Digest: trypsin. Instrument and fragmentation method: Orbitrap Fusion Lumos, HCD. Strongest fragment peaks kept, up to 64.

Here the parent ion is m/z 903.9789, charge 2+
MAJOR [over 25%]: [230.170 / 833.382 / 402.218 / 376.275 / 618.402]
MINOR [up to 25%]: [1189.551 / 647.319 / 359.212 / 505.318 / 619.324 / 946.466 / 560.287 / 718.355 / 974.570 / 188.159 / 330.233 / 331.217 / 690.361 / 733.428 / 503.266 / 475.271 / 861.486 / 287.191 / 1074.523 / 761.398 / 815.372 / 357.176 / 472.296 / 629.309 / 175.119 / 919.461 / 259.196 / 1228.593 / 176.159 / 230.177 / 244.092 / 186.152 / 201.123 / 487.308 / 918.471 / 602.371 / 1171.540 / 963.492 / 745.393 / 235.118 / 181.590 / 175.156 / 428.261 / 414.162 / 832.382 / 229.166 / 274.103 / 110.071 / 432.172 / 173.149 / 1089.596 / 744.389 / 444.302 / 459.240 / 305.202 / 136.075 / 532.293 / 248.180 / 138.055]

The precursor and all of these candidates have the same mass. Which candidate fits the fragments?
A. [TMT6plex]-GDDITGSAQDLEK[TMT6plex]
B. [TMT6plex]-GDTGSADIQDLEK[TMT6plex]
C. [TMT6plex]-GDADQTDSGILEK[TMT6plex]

B

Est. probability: 99%
Assignments: 230.170 = tag ion, 833.382 = b7, 402.218 = b2, 376.275 = y1, 618.402 = y3, 1189.551 = b10, 647.319 = b5, 505.318 = y2, 619.324 = a5, 946.466 = b8, 560.287 = b4, 718.355 = b6, 974.570 = y6, 690.361 = a6, 733.428 = y4, 503.266 = b3, 475.271 = a3, 861.486 = y5, 287.191 = b1, 1074.523 = b9, 815.372 = b7-H2O, 357.176 = internal DIQ, 629.309 = b5-H2O, 259.196 = a1, 244.092 = internal QD, 487.308 = y2-H2O, 918.471 = a8, 1171.540 = b10-H2O, 274.103 = internal DTG, 1089.596 = y7, 532.293 = a4